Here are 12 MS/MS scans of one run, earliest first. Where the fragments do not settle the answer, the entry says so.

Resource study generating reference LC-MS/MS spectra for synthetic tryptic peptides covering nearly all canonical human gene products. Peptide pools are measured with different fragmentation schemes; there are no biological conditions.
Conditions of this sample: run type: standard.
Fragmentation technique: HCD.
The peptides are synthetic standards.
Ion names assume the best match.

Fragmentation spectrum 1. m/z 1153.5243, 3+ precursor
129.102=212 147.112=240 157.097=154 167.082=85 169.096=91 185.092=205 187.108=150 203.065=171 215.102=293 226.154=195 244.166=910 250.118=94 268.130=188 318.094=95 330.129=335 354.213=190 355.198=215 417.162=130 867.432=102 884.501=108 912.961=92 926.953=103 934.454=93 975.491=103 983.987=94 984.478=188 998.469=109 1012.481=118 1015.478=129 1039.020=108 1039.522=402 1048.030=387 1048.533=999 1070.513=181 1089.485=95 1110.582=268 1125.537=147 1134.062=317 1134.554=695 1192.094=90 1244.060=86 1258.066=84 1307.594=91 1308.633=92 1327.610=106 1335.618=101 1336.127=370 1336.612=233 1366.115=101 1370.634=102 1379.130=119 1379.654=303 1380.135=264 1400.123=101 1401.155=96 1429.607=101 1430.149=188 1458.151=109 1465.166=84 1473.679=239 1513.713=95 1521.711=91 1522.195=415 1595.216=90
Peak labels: 129.102 -> y1-18; 147.112 -> y1; 187.108 -> a2; 215.102 -> b2; 226.154 -> y2-18; 244.166 -> y2; 318.094 -> int. DDS; 330.129 -> b3; 354.213 -> y3-18; 355.198 -> y3-17; 417.162 -> b4; 884.501 -> y7; 975.491 -> y16-17(2+); 983.987 -> y16(2+); 1039.020 -> y17-18(2+); 1039.522 -> y17-17(2+); 1048.030 -> y17(2+); 1110.582 -> y9; 1125.537 -> y19-17(2+); 1134.062 -> y19(2+); 1134.554 -> y19(2+) iso1; 1335.618 -> y24(2+); 1370.634 -> y25-17(2+); 1379.130 -> y25(2+); 1521.711 -> y28(2+)
Interpretation: VDDSPSTSGGSSDGDQRESVQQEPEREQVQPK [highly likely]
Modified residues: none
Elemental formula: C137H220N44O61
Calculated monoisotopic mass: 3457.5466 Da
Error: +1.3 ppm

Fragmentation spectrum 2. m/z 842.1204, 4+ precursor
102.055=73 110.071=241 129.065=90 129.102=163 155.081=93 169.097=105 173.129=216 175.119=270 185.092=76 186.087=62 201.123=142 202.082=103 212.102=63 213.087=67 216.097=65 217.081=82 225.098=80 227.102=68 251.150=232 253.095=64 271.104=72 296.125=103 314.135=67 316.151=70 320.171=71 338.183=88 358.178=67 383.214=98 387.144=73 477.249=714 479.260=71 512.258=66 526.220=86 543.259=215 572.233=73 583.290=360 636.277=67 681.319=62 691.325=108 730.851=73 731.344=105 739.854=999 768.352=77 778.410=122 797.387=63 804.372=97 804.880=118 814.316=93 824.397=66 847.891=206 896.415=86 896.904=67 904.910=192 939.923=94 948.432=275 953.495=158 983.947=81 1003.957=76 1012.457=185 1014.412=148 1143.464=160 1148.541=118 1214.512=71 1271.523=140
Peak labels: 102.055 -> immonium E; 110.071 -> immonium H; 129.065 -> int. AG; 173.129 -> a2; 175.119 -> y1; 185.092 -> int. PS; 186.087 -> int. GAG; 201.123 -> b2; 202.082 -> int. SN; 213.087 -> int. PD; 216.097 -> int. GAS; 217.081 -> int. SE; 225.098 -> int. HS; 227.102 -> int. EP; 253.095 -> int. DH; 296.125 -> int. SEP-18; 314.135 -> int. SEP; 316.151 -> b3; 383.214 -> y3; 477.249 -> y8(2+); 512.258 -> y4; 572.233 -> b10(2+); 583.290 -> y10(2+); 681.319 -> b6; 691.325 -> y12(2+); 730.851 -> y13-18(2+); 731.344 -> y13-17(2+); 739.854 -> y13(2+); 768.352 -> b7; 804.372 -> y14(2+); 804.880 -> y14(2+) iso1; 847.891 -> y15(2+); 904.910 -> y16(2+); 939.923 -> y17-17(2+); 948.432 -> y17(2+); 953.495 -> y8; 983.947 -> y18(2+); 1003.957 -> y19-17(2+); 1012.457 -> y19(2+); 1014.412 -> b9; 1143.464 -> b10; 1148.541 -> y10-17; 1214.512 -> b11; 1271.523 -> b12
Interpretation: SLDLDHSMDEAGAGASNSEPSEPDSPTREHAR [almost certain]
Modified residues: none
Elemental formula: C134H209N43O57S
Calculated monoisotopic mass: 3364.4498 Da
Error: +0.8 ppm

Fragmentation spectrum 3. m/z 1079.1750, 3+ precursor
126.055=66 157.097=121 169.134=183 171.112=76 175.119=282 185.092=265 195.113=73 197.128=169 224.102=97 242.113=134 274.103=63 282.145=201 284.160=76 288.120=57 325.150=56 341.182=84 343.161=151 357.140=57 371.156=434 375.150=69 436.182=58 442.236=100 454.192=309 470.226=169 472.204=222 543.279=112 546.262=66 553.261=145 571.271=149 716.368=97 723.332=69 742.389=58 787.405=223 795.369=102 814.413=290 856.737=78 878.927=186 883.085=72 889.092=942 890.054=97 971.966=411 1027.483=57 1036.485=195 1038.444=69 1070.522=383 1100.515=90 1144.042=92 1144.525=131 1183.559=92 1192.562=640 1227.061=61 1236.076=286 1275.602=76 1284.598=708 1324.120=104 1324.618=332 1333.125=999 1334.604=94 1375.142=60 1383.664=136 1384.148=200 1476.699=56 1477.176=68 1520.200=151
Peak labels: 157.097 -> int. PS-28; 169.134 -> a2; 171.112 -> int. GL; 175.119 -> y1; 185.092 -> int. PS; 195.113 -> int. PP; 197.128 -> b2; 224.102 -> int. PSG-18; 242.113 -> int. PSG; 274.103 -> int. SGE; 282.145 -> int. PPS; 284.160 -> b3; 288.120 -> int. GET; 341.182 -> b4; 371.156 -> int. PSGE; 375.150 -> int. SGET; 470.226 -> b5; 472.204 -> int. PSGET; 543.279 -> a6; 546.262 -> y5; 553.261 -> b6-18; 571.271 -> b6; 716.368 -> y7; 742.389 -> y15(2+); 787.405 -> y8; 814.413 -> y17(2+); 878.927 -> y18(2+); 971.966 -> y20(2+); 1027.483 -> y21-18(2+); 1036.485 -> b11; 1070.522 -> y11; 1100.515 -> y22(2+); 1144.042 -> y23(2+); 1183.559 -> y24-18(2+); 1192.562 -> y24(2+); 1227.061 -> y25-18(2+); 1236.076 -> y25(2+); 1284.598 -> y26(2+); 1324.120 -> y27-18(2+); 1324.618 -> y27-17(2+); 1333.125 -> y27(2+); 1375.142 -> y28-17(2+); 1383.664 -> y28(2+); 1520.200 -> y31(2+)
Interpretation: VPSGETPPSPSQEGEEGSGLSRPGEAGLGGQER [almost certain]
Modified residues: none
Elemental formula: C132H211N41O54
Calculated monoisotopic mass: 3234.5025 Da
Error: +0.2 ppm

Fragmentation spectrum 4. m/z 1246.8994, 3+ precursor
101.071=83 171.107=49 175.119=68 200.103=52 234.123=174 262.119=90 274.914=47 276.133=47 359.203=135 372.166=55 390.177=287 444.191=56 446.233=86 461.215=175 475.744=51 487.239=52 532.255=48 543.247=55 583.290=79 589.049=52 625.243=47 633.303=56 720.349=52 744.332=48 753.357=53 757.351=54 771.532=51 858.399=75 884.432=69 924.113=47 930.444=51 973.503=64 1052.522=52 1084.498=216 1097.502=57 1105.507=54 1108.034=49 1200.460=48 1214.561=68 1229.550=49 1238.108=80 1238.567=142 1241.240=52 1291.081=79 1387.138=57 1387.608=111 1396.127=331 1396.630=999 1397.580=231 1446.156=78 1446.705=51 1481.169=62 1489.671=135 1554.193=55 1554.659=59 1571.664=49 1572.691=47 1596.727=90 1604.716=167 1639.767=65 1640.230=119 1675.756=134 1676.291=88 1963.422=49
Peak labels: 101.071 -> immonium Q; 175.119 -> y1; 200.103 -> int. QA; 234.123 -> a2; 262.119 -> b2; 276.133 -> int. FQ; 359.203 -> y3; 372.166 -> b3-18; 390.177 -> b3; 444.191 -> b4-17; 446.233 -> y4; 461.215 -> b4; 532.255 -> b5; 583.290 -> y5; 633.303 -> b6; 744.332 -> b7-18; 757.351 -> y7; 858.399 -> y8; 930.444 -> b9-18; 1084.498 -> y10; 1229.550 -> b12-17; 1238.567 -> y23-17(2+); 1241.240 -> prec-17(3+); 1387.138 -> y26-18(2+); 1387.608 -> y26-17(2+); 1396.127 -> y26(2+); 1396.630 -> y26(2+) iso1; 1554.659 -> y14-17; 1571.664 -> y14; 1639.767 -> y31(2+)
Interpretation: NFQAATESVPNSGNIHNGSLEQTEEPETSSHSPSR [highly likely]
Modified residues: none
Elemental formula: C153H236N48O62
Calculated monoisotopic mass: 3737.6790 Da
Error: -0.7 ppm

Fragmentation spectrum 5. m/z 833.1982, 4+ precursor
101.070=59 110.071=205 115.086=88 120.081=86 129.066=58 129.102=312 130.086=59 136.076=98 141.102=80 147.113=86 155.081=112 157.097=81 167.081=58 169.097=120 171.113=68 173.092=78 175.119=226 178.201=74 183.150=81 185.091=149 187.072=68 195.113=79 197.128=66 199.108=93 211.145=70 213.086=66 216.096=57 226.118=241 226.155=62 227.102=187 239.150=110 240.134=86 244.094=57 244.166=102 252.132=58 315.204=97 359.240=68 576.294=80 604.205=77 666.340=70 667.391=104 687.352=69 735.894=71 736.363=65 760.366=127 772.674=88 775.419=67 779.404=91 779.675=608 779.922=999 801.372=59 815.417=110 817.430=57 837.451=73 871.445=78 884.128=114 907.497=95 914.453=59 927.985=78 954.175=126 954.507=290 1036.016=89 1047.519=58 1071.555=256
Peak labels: 101.070 -> immonium Q; 175.119 -> y1; 667.391 -> y6; 779.675 -> y31(4+); 779.922 -> y31(4+) iso1; 884.128 -> y27(3+); 907.497 -> y19(2+); 927.985 -> b18(2+); 954.175 -> y29(3+); 954.507 -> y29(3+) iso1; 1036.016 -> y21(2+)
Interpretation: VDVRPLPASPARPC[+57.0215]PSPGPAAASSPARPPGLQR [about even]

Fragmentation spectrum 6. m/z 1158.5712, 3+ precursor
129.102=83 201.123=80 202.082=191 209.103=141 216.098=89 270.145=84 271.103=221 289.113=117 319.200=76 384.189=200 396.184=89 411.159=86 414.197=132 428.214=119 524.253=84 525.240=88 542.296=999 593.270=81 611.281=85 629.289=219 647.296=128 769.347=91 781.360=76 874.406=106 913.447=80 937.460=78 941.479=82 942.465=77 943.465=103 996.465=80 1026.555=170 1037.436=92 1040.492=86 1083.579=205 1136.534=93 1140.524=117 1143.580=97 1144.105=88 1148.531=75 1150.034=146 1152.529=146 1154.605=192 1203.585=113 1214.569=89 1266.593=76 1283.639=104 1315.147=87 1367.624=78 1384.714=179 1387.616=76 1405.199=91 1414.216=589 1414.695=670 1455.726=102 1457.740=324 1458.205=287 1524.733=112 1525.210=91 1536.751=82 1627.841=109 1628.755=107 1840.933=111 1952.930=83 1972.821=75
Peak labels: 129.102 -> y1-18; 201.123 -> int. SL; 202.082 -> b2; 216.098 -> int. SQ; 271.103 -> b3-18; 289.113 -> b3; 384.189 -> b4-18; 396.184 -> int. PPNS; 414.197 -> int. PTSQ; 428.214 -> y4-17; 542.296 -> y5; 629.289 -> b7-18; 647.296 -> b7; 1026.555 -> y10; 1083.579 -> y11; 1143.580 -> y25(2+); 1154.605 -> y12; 1283.639 -> y13; 1315.147 -> y28(2+); 1384.714 -> y14; 1405.199 -> y30-18(2+); 1414.216 -> y30(2+); 1455.726 -> y15; 1457.740 -> y31(2+); 1458.205 -> b32-17(2+); 1536.751 -> y33(2+); 1627.841 -> y17; 1840.933 -> y20
Interpretation: NSSLSASPTSQQSSASLAAATAATEAGPSATKPPNSK [highly likely]
Modified residues: none
Elemental formula: C142H237N43O58
Calculated monoisotopic mass: 3472.6918 Da
Error: +0.0 ppm

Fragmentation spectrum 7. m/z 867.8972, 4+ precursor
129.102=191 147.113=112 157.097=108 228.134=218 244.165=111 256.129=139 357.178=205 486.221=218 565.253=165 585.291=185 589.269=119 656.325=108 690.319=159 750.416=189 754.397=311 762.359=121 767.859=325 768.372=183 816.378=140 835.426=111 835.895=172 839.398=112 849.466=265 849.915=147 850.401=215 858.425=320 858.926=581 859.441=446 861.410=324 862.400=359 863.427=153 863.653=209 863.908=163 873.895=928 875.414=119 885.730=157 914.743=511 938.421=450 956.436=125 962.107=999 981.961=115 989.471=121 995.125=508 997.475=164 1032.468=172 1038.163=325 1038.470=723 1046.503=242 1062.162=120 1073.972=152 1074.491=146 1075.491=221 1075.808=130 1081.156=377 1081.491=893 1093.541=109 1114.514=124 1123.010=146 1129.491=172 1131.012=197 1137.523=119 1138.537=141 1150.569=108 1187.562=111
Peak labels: 129.102 -> y1-18; 147.113 -> y1; 228.134 -> b3; 357.178 -> b4; 486.221 -> b5; 585.291 -> b6; 656.325 -> b7; 767.859 -> y15(2+); 863.653 -> prec-17(4+); 863.908 -> prec-17(4+) iso1; 873.895 -> y17(2+); 885.730 -> y26(3+); 914.743 -> y27(3+); 938.421 -> y28(3+); 962.107 -> y29(3+); 995.125 -> y30(3+); 1073.972 -> y21(2+); 1081.156 -> y32(3+); 1081.491 -> y32(3+) iso1; 1131.012 -> y22(2+)
Interpretation: AGVEEVAASGSHLNGDLDPDDREEGAASTAEEAAK [highly likely]
Modified residues: none
Elemental formula: C140H222N42O61
Calculated monoisotopic mass: 3467.5561 Da
Error: +1.0 ppm

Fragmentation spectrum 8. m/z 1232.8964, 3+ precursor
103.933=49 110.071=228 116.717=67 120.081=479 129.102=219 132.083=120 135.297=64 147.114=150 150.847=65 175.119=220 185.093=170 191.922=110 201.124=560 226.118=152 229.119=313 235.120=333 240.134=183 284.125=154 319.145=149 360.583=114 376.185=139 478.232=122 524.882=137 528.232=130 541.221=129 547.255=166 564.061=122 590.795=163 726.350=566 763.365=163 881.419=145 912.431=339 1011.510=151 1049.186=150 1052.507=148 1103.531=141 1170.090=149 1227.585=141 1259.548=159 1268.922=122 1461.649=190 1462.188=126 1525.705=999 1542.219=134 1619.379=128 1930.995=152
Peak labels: 110.071 -> immonium H; 120.081 -> immonium F; 175.119 -> y1; 185.093 -> int. PS; 201.124 -> a2; 229.119 -> b2; 235.120 -> int. HP; 376.185 -> b3; 547.255 -> b5; 726.350 -> y6; 763.365 -> y13(2+); 881.419 -> y15(2+); 912.431 -> y7; 1011.510 -> y8; 1227.585 -> y10; 1461.649 -> y25(2+); 1525.705 -> y13
Interpretation: DLFNGLDSEEEKDGEEKVHPSNSEVWPHSTER [highly likely]
Modified residues: none
Elemental formula: C157H234N44O60
Calculated monoisotopic mass: 3695.6612 Da
Error: +1.7 ppm

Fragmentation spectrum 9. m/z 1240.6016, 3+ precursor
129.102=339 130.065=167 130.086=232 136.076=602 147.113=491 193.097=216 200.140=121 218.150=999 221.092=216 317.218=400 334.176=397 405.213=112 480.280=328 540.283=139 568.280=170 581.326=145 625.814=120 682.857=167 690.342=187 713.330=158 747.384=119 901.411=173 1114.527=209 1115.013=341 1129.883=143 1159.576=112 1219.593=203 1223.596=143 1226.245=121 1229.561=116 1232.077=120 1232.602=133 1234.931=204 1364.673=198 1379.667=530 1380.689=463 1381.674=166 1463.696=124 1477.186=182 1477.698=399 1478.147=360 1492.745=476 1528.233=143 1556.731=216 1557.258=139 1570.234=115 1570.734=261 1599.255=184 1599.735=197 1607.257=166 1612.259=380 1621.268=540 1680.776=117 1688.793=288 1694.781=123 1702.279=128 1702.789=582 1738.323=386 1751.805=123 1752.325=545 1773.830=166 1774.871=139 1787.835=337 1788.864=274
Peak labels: 129.102 -> y1-18; 130.086 -> y1-17; 136.076 -> immonium Y; 147.113 -> y1; 193.097 -> a2; 200.140 -> y2-18; 218.150 -> y2; 221.092 -> b2; 317.218 -> y3; 334.176 -> b3; 480.280 -> y4; 540.283 -> a5; 568.280 -> b5; 581.326 -> y5; 625.814 -> b13(2+); 682.857 -> y11(2+); 690.342 -> b14(2+); 901.411 -> y14(2+); 1114.527 -> y18(2+); 1232.602 -> b13-18; 1234.931 -> prec-17(3+); 1364.673 -> y11; 1379.667 -> b14; 1477.186 -> b27(2+); 1477.698 -> b27(2+) iso1; 1492.745 -> b15; 1570.234 -> b28(2+); 1570.734 -> b28(2+) iso1; 1612.259 -> y29(2+); 1702.279 -> b30(2+); 1751.805 -> b31(2+)
Interpretation: GYLYAVGGRNAAGELPTVEC[+57.0215]YNPRTNEWTYVAK [highly likely]
Modified residues: carbamidomethylation on C20
Elemental formula: C166H247N45O51S
Calculated monoisotopic mass: 3718.7838 Da
Error: -0.2 ppm

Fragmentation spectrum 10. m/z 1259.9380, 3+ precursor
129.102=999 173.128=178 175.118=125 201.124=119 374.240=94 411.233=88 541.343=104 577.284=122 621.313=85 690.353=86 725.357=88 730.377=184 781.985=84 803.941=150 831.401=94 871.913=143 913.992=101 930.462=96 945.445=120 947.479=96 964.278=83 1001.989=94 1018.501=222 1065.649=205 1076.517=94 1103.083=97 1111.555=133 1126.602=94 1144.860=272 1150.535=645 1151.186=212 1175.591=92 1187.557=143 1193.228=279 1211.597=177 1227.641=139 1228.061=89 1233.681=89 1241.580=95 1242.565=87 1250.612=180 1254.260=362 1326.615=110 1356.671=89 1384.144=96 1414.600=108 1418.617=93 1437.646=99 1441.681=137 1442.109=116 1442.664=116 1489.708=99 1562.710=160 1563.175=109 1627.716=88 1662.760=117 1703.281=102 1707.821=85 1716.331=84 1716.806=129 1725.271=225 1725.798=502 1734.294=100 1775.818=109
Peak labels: 129.102 -> y1-18; 173.128 -> a2; 201.124 -> b2; 374.240 -> y3; 621.313 -> b11(2+); 730.377 -> y12(2+); 831.401 -> y14(2+); 871.913 -> b16(2+); 945.445 -> b17(2+); 1001.989 -> b18(2+); 1018.501 -> y17(2+); 1150.535 -> y30(3+); 1193.228 -> y31(3+); 1211.597 -> y21(2+); 1241.580 -> b11; 1254.260 -> prec-17(3+); 1326.615 -> y23(2+); 1384.144 -> y24(2+); 1562.710 -> y27(2+); 1716.806 -> y30-17(2+); 1725.271 -> y30(2+); 1725.798 -> b16-17; 1775.818 -> y15
Interpretation: TVKPVENKDDDDSIADFLNSDEEEDRVSLQNLK [highly likely]
Modified residues: none
Elemental formula: C158H253N43O64
Calculated monoisotopic mass: 3776.7865 Da
Error: +1.5 ppm

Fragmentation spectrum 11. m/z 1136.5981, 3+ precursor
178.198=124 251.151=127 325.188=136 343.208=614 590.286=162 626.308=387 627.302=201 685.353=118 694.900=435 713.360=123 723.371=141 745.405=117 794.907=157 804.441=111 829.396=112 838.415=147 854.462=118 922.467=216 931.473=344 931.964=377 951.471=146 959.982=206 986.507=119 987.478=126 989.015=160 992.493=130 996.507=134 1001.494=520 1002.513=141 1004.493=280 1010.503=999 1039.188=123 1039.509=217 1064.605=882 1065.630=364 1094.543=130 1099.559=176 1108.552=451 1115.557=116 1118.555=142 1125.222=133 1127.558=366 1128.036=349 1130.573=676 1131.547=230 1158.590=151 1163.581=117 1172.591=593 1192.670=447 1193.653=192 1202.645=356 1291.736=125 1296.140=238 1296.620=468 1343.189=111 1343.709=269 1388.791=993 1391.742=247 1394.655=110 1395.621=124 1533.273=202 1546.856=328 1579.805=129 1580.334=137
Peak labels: 251.151 -> b2; 325.188 -> int. GPLG; 343.208 -> y3; 626.308 -> b5; 694.900 -> y14(2+); 713.360 -> b14(2+); 723.371 -> b6; 794.907 -> b15(2+); 838.415 -> b16(2+); 854.462 -> y8; 922.467 -> b18-18(2+); 931.473 -> b18(2+); 951.471 -> b19-17(2+); 959.982 -> b19(2+); 987.478 -> b9-17; 1001.494 -> b20-18(2+); 1004.493 -> b9; 1010.503 -> b20(2+); 1064.605 -> y10; 1099.559 -> b22-18(2+); 1108.552 -> b22(2+); 1130.573 -> a11; 1158.590 -> b11; 1163.581 -> b24-18(2+); 1172.591 -> b24(2+); 1192.670 -> y12; 1193.653 -> y25-18(2+); 1202.645 -> y25(2+); 1291.736 -> y13; 1388.791 -> y14; 1391.742 -> y29(2+); 1533.273 -> b31(2+); 1546.856 -> y16
Interpretation: IHC[+57.0215]KSPPPSPGPLGYSSVGTPVGAPLSPVLDPAR [highly likely]
Modified residues: carbamidomethylation on C3
Elemental formula: C153H243N41O45S
Calculated monoisotopic mass: 3406.7707 Da
Error: +0.5 ppm

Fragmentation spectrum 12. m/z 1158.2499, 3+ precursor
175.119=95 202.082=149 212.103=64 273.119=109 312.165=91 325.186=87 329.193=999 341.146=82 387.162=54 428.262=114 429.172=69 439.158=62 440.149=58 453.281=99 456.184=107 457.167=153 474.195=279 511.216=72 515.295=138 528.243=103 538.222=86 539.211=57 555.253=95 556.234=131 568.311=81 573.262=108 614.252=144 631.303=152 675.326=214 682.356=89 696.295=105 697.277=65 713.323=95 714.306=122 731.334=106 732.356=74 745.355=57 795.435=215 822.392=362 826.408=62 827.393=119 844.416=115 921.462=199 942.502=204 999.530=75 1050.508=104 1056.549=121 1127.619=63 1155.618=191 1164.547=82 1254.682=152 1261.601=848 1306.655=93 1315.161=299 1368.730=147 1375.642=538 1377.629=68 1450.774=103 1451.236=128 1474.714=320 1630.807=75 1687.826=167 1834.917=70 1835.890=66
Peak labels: 175.119 -> y1; 202.082 -> b2; 212.103 -> int. NP; 273.119 -> int. SNA; 312.165 -> y3-17; 325.186 -> int. PIN; 329.193 -> y3; 341.146 -> int. PNE; 387.162 -> int. NSNA; 428.262 -> y4; 453.281 -> int. PINK; 456.184 -> b5-18; 457.167 -> b5-17; 474.195 -> b5; 515.295 -> y5; 555.253 -> b6-18; 556.234 -> b6-17; 568.311 -> int. PINKD; 573.262 -> b6; 631.303 -> y11(2+); 675.326 -> y6; 682.356 -> int. PINKDN; 713.323 -> b8-18; 714.306 -> b8-17; 731.334 -> b8; 822.392 -> y7; 826.408 -> b9-18; 827.393 -> b9-17; 844.416 -> b9; 921.462 -> y8; 1050.508 -> y9; 1164.547 -> y10; 1261.601 -> y11; 1306.655 -> y24-17(2+); 1315.161 -> y24(2+); 1375.642 -> y12; 1474.714 -> y13; 1630.807 -> y15; 1687.826 -> y16
Interpretation: SNSNAVSAIPINKDNLFGGVVNPNEVFC[+57.0215]SVPGR [almost certain]
Modified residues: carbamidomethylation on C28
Elemental formula: C150H238N44O49S
Calculated monoisotopic mass: 3471.7205 Da
Error: +2.1 ppm